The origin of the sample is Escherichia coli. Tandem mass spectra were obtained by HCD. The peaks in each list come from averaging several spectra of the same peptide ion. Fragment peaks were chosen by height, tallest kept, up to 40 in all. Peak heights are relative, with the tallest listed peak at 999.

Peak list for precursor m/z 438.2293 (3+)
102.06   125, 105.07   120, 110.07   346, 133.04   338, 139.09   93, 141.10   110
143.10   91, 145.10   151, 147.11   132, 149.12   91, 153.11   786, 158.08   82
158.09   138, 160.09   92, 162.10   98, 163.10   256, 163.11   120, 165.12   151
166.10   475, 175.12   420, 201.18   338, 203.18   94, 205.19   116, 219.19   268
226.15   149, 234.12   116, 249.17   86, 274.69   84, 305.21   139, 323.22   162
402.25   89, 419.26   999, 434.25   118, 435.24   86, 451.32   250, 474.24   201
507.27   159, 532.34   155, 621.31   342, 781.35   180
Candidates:
1. [iTRAQ8plex]-NIC[Carbamidomethyl]FNNAR (99%)
Modifications: an iTRAQ 8-plex tag on the N-terminus and carbamidomethylation on C3; Molecular formula: C48[13C]7H89N18[15N]O16S; Bonds covered: 5 of 7; Source protein: Uronate isomerase (uxaC, P0A8G3); Location: 455-462; Species: Escherichia coli; Stretches of unproven order: N5-A7
Annotation:
m/z 133.04: imm C(cam)
m/z 158.09: y1-NH3+
m/z 175.12: y1+
m/z 305.21: whole tag
m/z 419.26: b1+
m/z 474.24: y4+
m/z 532.34: b2+
m/z 621.31: y5+
m/z 781.35: y6+